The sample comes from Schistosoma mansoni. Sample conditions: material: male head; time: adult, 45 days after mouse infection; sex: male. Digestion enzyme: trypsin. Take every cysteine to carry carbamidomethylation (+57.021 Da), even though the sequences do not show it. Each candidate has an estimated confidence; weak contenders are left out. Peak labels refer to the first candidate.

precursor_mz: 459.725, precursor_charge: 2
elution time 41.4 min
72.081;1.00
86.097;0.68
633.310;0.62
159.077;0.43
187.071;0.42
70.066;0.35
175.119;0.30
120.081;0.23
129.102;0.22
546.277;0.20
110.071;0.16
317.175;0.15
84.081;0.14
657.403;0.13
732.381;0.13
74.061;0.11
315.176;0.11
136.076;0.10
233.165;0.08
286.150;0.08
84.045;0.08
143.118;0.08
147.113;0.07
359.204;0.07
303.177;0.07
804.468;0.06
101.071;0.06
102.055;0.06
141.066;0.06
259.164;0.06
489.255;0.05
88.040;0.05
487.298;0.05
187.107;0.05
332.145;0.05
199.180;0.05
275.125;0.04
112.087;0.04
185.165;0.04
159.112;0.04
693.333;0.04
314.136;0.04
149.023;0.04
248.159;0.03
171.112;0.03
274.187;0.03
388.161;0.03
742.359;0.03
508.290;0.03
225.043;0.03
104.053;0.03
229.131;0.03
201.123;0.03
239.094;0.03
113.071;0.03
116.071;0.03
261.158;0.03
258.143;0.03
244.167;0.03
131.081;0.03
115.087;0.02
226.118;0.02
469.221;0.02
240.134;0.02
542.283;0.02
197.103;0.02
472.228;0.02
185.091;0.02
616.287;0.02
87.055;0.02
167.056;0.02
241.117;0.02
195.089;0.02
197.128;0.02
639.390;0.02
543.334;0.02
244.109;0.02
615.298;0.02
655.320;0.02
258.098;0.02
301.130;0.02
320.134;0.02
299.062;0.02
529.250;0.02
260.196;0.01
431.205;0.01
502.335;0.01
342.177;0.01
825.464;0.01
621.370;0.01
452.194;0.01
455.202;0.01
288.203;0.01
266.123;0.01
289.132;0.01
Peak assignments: {"175.119": "y1", "303.177": "y3", "489.255": "y4", "546.277": "y5", "633.310": "y6", "732.381": "y7", "187.071": "b2", "229.131": "y2-NH3", "286.150": "y3-NH3", "472.228": "y4-NH3", "529.250": "y5-NH3", "615.298": "y6-H2O", "616.287": "y6-NH3", "88.040": "a1", "159.077": "a2", "258.143": "a3", "143.118": "internal-AV-CO", "159.112": "internal-VS-CO", "171.112": "internal-AV", "187.107": "internal-VS", "244.109": "internal-GW", "301.130": "internal-GWG", "388.161": "internal-SGWG", "72.081": "immonium V", "112.087": "immonium R-NH3"}
Assignment: DAVSGWGAR
Posterior probability: 0.99
Mods: none; Formula: C39H59N13O13; Calculated monoisotopic mass: 917.4355 Da; Intensity explained: 47%; Backbone bonds with an ion: 6 of 8; Organism: Schistosoma mansoni; Measured neutral mass: 917.435 Da